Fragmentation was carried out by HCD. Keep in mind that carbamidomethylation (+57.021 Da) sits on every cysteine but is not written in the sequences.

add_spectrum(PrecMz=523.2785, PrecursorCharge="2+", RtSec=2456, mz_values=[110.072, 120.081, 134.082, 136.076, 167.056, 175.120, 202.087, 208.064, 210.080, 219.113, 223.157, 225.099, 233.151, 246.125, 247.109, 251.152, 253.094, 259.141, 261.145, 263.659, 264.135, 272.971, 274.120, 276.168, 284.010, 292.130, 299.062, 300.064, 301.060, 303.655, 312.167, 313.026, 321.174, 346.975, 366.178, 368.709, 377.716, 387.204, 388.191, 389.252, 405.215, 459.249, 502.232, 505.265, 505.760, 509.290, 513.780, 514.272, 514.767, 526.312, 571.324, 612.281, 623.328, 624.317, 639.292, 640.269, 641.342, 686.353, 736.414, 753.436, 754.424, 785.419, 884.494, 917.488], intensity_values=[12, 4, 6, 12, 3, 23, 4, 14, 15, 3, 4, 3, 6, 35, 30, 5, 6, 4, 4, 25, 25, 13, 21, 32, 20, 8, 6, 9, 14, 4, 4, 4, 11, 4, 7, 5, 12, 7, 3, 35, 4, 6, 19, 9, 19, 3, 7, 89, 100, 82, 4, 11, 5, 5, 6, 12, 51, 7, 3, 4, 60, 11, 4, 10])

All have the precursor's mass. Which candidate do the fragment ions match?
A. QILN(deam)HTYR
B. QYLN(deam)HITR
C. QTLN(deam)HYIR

It is B, QYLN(deam)HITR. Matches (b and y ions) = 3 for A, 13 for B and 3 for C.

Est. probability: 99%
Assigned peaks:
110.072 → H immonium
136.076 → Y immonium
175.120 → y1
223.157 → int(HI-CO)
225.099 → int(N(deam)H-CO)
251.152 → int(HI)
253.094 → int(N(deam)H)
259.141 → y2-NH3
263.659 → y4++
264.135 → a2
274.120 → b2-H2O
276.168 → y2
292.130 → b2
312.167 → y5-H2O++
321.174 → y5++
366.178 → int(LN(deam)H)
368.709 → y6-H2O++
377.716 → y6++
387.204 → b3-H2O
388.191 → b3-NH3
389.252 → y3
405.215 → b3
459.249 → y7++
502.232 → b4-H2O
509.290 → y4-NH3
514.272 → precursor-H2O++
514.767 → precursor-NH3++
526.312 → y4
623.328 → y5-H2O
624.317 → y5-NH3
639.292 → b5-H2O
641.342 → y5
736.414 → y6-H2O
754.424 → y6
917.488 → y7